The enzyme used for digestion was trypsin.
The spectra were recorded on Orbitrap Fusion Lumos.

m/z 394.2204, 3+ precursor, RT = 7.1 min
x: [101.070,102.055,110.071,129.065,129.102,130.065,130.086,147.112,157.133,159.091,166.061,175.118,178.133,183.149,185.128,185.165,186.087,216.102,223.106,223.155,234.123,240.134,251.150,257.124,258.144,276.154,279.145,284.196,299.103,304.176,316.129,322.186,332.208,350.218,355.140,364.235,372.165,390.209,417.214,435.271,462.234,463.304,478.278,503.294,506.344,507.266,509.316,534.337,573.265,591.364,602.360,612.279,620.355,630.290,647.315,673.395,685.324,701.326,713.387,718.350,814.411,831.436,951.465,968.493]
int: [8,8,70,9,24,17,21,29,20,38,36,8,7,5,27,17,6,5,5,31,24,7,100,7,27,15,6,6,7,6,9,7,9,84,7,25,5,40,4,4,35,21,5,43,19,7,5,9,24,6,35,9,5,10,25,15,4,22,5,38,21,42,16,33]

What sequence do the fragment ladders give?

With m/z 394.2204 and charge 3+, the precursor has a neutral mass of 1179.639 Da.

The y ladder begins at 19.018 (water plus a proton) and is read from the C-terminus:
y1 147.112: +128.094 = K
y2 276.154: +129.042 = E
y3 462.234: +186.080 = W
y5 647.315: +185.081 = perhaps A + N, or G + Q (order unknown)
y6 718.350: +71.035 = A
y7 831.436: +113.086 = L/I
y8 968.493: +137.057 = H
Last y -> MH+ (whole peptide): 212.15 = perhaps L/I + V (order unknown)

b series read N-terminus first; origin at a proton (1.007):
b ion 350.218: +349.211 = an unread stretch
b ion 463.304: +113.086 = L/I
b ion 534.337: +71.033 = A
b ion 591.364: +57.027 = G

Given the precursor mass, the b ion at 591.364 and the y ion at 462.234 break bonds that are 128.06 apart: Q

The steps fix {212.15}HLAGQWEK, where a mass stands for residues that they leave open. Read L as L or I.

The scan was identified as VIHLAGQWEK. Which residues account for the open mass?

Gap 212.15 -> VI (212.152)
The whole peptide comes to 1179.640 Da, against 1179.639 measured.

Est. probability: 99%
Ion assignments:
251.15: internal IH
350.22: b3
110.07: imm(H)
831.44: y7
159.09: imm(W)
718.35: y6
462.23: y3
968.49: y8
223.16: internal IH-CO
147.11: y1
258.14: y2-H2O
185.13: internal LA
647.32: y5
364.24: internal IHL
129.10: y1-H2O
573.27: y4-NH3
701.33: y6-NH3
814.41: y7-NH3
130.09: y1-NH3
463.30: b4
157.13: internal LA-CO
506.34: a5
185.17: a2
951.47: y8-NH3
276.15: y2
630.29: y5-NH3
316.13: internal WE
534.34: b5
129.07: internal AG
332.21: b3-H2O
102.06: imm(E)
101.07: imm(Q)
257.12: internal AGQ
322.19: internal HLA
186.09: internal GQ
591.36: b6
372.17: internal GQW
223.11: y3-NH3^2+
435.27: internal IHLA